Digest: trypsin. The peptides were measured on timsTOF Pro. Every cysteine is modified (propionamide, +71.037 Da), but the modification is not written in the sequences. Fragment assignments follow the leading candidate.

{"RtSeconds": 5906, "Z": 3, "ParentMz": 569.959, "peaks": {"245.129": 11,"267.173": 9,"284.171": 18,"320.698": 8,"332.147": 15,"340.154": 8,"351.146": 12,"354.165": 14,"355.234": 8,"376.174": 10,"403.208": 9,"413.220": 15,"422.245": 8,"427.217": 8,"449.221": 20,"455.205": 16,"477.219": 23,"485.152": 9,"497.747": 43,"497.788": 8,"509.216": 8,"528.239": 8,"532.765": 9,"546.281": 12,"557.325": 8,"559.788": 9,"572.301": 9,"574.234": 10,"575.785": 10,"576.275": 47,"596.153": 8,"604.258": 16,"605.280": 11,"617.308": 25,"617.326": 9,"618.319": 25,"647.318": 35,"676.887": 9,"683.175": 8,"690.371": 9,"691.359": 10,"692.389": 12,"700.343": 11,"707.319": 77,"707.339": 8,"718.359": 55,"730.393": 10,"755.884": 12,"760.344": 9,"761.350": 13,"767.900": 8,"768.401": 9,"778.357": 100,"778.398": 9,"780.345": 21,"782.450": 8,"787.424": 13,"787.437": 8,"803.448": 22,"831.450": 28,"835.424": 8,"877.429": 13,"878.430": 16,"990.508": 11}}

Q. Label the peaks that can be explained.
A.
ion	m/z
y2 +HK	284.171
y3 +E	413.220
y4 +Y	576.275
y5 +M	707.319
y5^2	354.165
y6 +A	778.357
y7 +V	877.429
y8 +L	990.508
y10^2 +GA	559.788
b4	477.219
b6 +LG	647.318
b7 +A	718.359
b8 +L	831.450
y6-18	760.344
b5-18	572.301
b7-18	700.343
a4	449.221
a8	803.448
internal-PF	245.129
internal-LGAL	355.234
internal-PFMLGA	617.308

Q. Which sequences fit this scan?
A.
* TPFMLGALVAMYEHK (99%)

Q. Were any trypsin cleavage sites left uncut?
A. Zero.

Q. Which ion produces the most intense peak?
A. That's y6 at m/z 778.357, in other words the last 6 residues (AMYEHK), charge 1+.